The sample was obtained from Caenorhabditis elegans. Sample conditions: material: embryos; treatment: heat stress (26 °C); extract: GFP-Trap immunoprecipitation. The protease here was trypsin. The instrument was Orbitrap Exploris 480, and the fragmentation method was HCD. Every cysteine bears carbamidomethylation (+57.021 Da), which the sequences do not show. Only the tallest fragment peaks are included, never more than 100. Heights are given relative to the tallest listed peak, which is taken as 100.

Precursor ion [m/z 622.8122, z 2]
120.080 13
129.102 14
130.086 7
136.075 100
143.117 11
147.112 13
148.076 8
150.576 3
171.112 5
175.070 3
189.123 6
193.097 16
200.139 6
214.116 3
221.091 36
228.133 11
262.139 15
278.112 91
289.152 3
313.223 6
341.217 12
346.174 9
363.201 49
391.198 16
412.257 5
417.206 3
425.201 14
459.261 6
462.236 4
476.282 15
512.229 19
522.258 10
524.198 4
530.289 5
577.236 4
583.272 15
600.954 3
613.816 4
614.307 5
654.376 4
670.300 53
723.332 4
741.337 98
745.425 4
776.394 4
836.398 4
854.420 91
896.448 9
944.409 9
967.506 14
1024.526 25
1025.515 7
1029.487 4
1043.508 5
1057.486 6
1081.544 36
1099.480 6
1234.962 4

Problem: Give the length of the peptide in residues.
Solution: The peptide has 12 residues.

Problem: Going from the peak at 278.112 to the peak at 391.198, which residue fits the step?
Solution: Here the gap is 113.086, a match for leucine or isoleucine (L/I) with its residue mass of 113.084.

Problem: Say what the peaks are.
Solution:
147.112  y1 +K
262.139  y2 +D
425.201  y3 +Y
512.229  y4 +S
583.272  y5 +A
670.300  y6 +S
741.337  y7 +A
854.420  y8 +L
967.506  y9 +L
1024.526  y10 +G
1081.544  y11 +G
221.091  b2 +YG
278.112  b3 +G
391.198  b4 +L
129.102  y1-H2O
130.086  y1-NH3
723.332  y7-H2O
193.097  a2
363.201  a4
143.117  internal GL-CO
171.112  internal GL
228.133  internal GGL
341.217  internal GGLL
136.075  imm(Y)

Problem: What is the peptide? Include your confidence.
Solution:
1) YGGLLASASYDK: almost certain, 99%

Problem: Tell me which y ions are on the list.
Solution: y1, y2, y3, y4, y5, y6, y7, y8, y9, y10 and y11.

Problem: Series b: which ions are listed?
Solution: b2, b3 and b4.

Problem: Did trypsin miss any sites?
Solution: No site was missed.